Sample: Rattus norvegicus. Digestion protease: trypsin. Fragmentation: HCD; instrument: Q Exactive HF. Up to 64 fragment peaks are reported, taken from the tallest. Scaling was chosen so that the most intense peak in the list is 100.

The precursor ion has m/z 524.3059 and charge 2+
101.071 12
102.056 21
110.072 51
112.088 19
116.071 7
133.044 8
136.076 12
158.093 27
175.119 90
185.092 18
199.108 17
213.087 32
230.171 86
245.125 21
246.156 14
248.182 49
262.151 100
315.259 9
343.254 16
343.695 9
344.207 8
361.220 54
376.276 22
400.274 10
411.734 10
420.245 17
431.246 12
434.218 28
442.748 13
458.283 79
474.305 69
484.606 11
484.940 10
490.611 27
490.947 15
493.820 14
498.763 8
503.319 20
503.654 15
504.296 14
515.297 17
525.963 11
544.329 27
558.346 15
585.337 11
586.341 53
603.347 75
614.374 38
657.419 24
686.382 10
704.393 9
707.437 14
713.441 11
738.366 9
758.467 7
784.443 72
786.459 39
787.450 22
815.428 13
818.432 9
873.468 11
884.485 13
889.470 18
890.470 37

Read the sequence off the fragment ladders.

Precursor: m/z 524.3059; charge: 2+; neutral mass: 1046.597 Da.

From the C-terminus, the y series, with water plus one proton (19.018) as its origin:
y1 175.119: +156.101 = R
y2 262.151: +87.032 = S
y(n) 704.393: +442.242 = a gap that this step does not resolve
Last y ion to whole peptide (MH+): 343.21 = N with the terminal +229.16

Here is the b series, read from the N-terminus and starting from a proton (1.007):
b2 431.246: +430.239 = a gap (could be N + S, after taking off the terminal +229.16, in either order)
b3 544.329: +113.083 = L/I
b4 657.419: +113.090 = L/I
b5 786.459: +129.040 = E
MH+ - H2O - last b ion: 243.13 = a gap (could be R + S, in either order)

The complement of y 704.393 lies 87.03 from b 431.246: S

The matching sequence is [TMT6plex]-NSLLESR, which has a calculated mass of 1046.592 Da. The steps do not tell L from I, so the letters chosen there are not shown by the ladders.

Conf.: very high
Peaks accounted for: y(2) (262.151), y(1) (175.119), intact tag (230.171), b(5) (786.459), y(1)-NH3 (158.093), b(3) (544.329), b(4) (657.419), y(2)-NH3 (245.125), immonium E (102.056), immonium R-NH3 (112.088), parent-H2O^2+ (515.297), b(2) (431.246), y(6)-H2O (686.382), y(6)-H2O^2+ (343.695), y(6) (704.393), a(5) (758.467)
Apparently also in the isolation window: [TMT6plex]-AVVDVC[Carbamidomethyl]R, 2+, precursor 524.30. Ions: b(2) (400.274), y(3) (434.218), b(4) (614.374), b(5) (713.441), b(6) (873.468)